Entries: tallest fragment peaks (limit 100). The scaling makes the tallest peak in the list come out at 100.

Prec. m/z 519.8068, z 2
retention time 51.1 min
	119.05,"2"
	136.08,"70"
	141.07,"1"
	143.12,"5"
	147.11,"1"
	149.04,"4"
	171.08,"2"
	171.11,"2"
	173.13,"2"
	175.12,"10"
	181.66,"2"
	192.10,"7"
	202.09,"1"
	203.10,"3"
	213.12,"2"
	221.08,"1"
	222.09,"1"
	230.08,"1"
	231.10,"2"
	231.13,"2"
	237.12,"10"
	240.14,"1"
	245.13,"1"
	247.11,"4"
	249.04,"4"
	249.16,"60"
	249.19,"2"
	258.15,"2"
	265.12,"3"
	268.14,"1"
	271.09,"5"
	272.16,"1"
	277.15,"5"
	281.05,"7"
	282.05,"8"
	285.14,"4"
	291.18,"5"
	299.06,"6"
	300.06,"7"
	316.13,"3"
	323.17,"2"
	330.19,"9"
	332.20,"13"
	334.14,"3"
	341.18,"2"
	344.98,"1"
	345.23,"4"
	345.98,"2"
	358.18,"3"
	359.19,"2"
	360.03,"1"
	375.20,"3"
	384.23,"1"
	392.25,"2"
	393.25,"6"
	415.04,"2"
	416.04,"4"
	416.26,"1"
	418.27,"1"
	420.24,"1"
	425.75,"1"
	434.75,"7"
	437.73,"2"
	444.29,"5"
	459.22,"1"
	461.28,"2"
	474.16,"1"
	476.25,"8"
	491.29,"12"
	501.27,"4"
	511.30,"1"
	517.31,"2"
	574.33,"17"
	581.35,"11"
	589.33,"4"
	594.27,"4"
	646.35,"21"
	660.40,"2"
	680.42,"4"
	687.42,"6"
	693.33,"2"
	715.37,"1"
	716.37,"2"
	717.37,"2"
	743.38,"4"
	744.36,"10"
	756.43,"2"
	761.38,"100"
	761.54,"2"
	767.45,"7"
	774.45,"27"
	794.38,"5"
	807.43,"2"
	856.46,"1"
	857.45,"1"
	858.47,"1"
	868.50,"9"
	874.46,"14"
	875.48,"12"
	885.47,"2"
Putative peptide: GLTSVHVAVR
How sure: 99%
Elemental formula: C45H79N15O13 | Theoretical neutral mass: 1037.5982 Da | Precursor error: +0.8 ppm | Matched intensity: 14% | Bonds covered: 7 of 9 | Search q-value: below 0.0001 | Protein match: Putative phthiocerol dimycocerosate transporter LppX (lppX, P9WK65) | Residues: 63-72 | Observed mass: 1037.599 Da
Peak assignments:
332.20	y(6)-NH3(2+)
581.35	y(5)
175.12	y(1)
868.50	y(8)
767.45	y(7)
434.75	y(8)(2+)
444.29	y(4)
143.12	a(2)
291.18	y(5)(2+)
680.42	y(6)
345.23	y(3)
171.11	b(2)
341.18	b(4)-H2O
359.19	b(4)
272.16	b(3)
425.75	y(8)-H2O(2+)
511.30	prec-NH3(2+)
384.23	y(7)(2+)
Likely co-fragmented peptide: YLDGLTAER (2+), giving b(2) 277.15, y(3) 375.20, y(4) 476.25, y(5) 589.33, y(6) 646.35, y(7) 761.38, y(8) 874.46

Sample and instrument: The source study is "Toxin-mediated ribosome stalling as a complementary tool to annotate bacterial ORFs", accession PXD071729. Source species: Mycobacterium tuberculosis H37Rv. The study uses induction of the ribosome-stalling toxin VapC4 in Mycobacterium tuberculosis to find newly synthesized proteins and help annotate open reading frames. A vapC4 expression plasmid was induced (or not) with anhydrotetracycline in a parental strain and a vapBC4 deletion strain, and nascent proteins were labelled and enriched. Proteins were digested with trypsin. Instrument = Orbitrap Eclipse.